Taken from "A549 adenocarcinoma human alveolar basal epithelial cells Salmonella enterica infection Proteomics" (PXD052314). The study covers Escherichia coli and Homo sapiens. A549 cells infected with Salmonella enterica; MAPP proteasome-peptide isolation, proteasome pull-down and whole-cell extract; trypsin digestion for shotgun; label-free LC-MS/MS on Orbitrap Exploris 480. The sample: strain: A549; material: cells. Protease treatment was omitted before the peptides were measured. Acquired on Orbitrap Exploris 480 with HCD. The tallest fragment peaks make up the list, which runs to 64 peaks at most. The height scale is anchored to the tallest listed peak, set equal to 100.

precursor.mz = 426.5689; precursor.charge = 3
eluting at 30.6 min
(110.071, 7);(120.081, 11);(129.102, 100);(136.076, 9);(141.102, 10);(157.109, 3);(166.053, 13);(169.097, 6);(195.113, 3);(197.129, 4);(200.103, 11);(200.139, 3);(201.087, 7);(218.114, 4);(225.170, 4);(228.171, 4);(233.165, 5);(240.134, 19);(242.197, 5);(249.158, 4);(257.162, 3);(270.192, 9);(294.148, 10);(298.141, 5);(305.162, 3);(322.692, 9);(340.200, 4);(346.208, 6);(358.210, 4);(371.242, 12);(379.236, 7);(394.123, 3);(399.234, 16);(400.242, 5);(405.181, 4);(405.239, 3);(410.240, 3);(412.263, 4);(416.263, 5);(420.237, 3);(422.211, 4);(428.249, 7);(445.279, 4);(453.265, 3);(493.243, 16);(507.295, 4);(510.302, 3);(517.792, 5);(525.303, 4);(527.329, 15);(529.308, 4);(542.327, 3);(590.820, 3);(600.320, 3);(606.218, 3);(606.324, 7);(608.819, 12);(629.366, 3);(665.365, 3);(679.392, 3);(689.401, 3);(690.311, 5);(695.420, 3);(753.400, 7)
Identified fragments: [(120.081, "imm F"), (141.102, "a2"), (166.053, "y1"), (169.097, "b2"), (294.148, "y2"), (298.141, "b3"), (358.210, "y3-CH4SO"), (405.181, "y3-NH3"), (405.239, "precursor-CH4SO+++"), (420.237, "b8-NH3++"), (422.211, "y3"), (428.249, "internal AEKV"), (493.243, "y4"), (507.295, "b5-H2O"), (525.303, "b5"), (542.327, "y5-CH4SO"), (590.820, "y10++"), (606.324, "y5"), (689.401, "y6-CH4SO"), (753.400, "y6")]
Peptide: PAEKVFLAQKM(+15.99)
Confidence in the match: 99%
Mods: oxidation on M11; Matched intensity: 27%; Bond coverage: 9 of 10; Precursor neutral mass: 1276.685 Da; Stretches of unproven order: K4-V5